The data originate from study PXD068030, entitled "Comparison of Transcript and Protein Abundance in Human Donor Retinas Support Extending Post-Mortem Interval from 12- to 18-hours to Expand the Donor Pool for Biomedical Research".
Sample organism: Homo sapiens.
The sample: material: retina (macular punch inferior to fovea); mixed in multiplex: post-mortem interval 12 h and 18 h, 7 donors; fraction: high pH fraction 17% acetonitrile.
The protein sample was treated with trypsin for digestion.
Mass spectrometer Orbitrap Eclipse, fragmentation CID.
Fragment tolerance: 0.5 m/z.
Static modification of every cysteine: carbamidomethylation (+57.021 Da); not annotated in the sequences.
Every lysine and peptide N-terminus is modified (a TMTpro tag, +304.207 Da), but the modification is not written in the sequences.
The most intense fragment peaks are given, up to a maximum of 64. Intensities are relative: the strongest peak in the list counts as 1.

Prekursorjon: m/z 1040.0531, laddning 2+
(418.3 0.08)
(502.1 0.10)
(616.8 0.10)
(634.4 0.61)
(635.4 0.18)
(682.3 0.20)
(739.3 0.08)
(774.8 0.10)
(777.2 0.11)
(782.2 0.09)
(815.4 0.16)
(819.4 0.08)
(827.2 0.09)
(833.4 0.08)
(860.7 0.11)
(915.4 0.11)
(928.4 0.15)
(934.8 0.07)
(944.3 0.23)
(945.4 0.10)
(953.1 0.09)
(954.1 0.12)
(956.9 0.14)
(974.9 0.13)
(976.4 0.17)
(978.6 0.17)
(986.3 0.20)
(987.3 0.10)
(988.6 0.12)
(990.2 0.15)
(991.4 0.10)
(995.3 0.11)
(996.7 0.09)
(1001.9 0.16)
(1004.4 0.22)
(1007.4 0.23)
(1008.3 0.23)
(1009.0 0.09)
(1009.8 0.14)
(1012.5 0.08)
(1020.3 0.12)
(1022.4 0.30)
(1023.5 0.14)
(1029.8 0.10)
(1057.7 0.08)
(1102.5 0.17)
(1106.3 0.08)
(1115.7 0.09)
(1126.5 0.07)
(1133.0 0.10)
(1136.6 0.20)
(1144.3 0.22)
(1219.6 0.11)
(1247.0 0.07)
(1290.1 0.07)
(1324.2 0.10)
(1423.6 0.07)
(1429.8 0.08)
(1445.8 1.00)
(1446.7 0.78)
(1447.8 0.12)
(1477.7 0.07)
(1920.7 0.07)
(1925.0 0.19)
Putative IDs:
1) ITDPEYLPSEQDVLR: strong
Modifications: only the fixed ones
Monoisotopic mass: 2078.0856 Da
Matched intensity: 31%
Cleavages seen: 5 of 14
From protein: Guanine nucleotide-binding protein G(t) subunit alpha-2 (GNAT2, P19087)
Location: 162-176
Measured neutral mass: 2078.092 Da
Order not shown by the fragments: T2-D3, P4-E5, Y6-L7, P8-Q11, D12-R15
Peak labels: 418.3 (b1), 502.1 (y4), 634.4 (b3), 635.4 (b3 iso1), 860.7 (b5), 1136.6 (b7), 1219.6 (y10), 1445.8 (y12), 1446.7 (y12 iso1)